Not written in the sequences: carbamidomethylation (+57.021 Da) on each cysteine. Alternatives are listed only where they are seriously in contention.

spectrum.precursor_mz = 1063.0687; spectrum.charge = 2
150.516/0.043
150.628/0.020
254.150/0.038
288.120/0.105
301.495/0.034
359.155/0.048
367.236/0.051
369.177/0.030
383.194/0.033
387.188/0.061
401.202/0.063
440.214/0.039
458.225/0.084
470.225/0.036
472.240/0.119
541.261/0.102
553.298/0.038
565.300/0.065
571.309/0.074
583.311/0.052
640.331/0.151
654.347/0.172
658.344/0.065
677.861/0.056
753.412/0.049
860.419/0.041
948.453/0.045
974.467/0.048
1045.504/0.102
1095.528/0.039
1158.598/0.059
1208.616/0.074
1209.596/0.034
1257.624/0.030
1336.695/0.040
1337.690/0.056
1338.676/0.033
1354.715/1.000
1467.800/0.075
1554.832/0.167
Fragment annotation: 860.419 is y_8, 974.467 is y_9, 1045.504 is y_10, 1158.598 is y_11, 1354.715 is y_13, 677.861 is y_13++, 1467.800 is y_14, 1554.832 is y_15, 401.202 is b_4, 472.240 is b_5, 571.309 is b_6, 658.344 is b_7, 1336.695 is y_13-H2O, 1337.690 is y_13-NH3, 254.150 is b_3-H2O, 383.194 is b_4-H2O, 553.298 is b_6-H2O, 640.331 is b_7-H2O, 753.412 is b_8-H2O, 288.120 is internal-SEA, 387.188 is internal-SEAV
Leading candidate: AISEAVSIPVIANGGSHDFIK
Match confidence: 0.90
Modified residues: none
Elemental formula: C95H153N25O30
Intensity explained: 70%
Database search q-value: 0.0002
Protein: Dihydrouridine synthase 2 (DUS2, A0A8V1A9P1)
Location: 236-256
Organism: Gallus gallus
Stretches of unproven order: A1-E4, P9-V10, G14-K21

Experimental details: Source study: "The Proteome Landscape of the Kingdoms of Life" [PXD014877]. Sample conditions: organism: Gallus gallus; fraction: high-pH fraction 7. Proteolysis was carried out with trypsin. Instrument = Q Exactive; fragmentation = HCD.